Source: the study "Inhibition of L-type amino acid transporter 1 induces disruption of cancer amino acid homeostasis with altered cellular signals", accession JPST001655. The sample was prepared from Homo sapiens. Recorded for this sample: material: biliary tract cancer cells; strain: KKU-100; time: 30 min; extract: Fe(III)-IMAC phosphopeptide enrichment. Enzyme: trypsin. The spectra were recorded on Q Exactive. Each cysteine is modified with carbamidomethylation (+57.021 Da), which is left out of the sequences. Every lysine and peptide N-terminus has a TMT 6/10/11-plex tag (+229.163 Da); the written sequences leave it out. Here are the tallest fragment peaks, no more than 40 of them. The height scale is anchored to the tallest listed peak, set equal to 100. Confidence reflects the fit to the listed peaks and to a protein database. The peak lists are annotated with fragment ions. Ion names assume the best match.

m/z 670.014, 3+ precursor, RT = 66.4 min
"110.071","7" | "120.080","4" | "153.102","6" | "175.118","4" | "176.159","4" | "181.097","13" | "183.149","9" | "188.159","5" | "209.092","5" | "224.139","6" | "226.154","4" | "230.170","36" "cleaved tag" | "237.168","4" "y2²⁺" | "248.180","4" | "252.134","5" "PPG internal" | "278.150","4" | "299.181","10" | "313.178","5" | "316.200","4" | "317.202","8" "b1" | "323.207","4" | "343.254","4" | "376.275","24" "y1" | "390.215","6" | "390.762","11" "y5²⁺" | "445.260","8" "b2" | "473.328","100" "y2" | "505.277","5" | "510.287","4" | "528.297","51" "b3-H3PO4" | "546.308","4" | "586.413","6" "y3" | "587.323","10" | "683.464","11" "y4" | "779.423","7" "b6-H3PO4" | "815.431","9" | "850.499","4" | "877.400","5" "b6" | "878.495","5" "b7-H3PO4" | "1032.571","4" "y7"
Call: SQT(+79.97)PPGVAT(+79.97)PPIPK
Match confidence: 99%
Other possibilities: nothing close
Modifications: phosphorylation on T3 and phosphorylation on T9 | Formula: C79[13C]8H146N18[15N]2O29P2 | Monoisotopic mass: 2007.0249 Da | Cleavages seen: 9 of 13 | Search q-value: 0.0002 | Protein match: Mediator of RNA polymerase II transcription subunit 1 (MED1, Q15648) | Position in protein: 1049-1062 | Protein's organism: Homo sapiens | Neutral mass: 2007.020 Da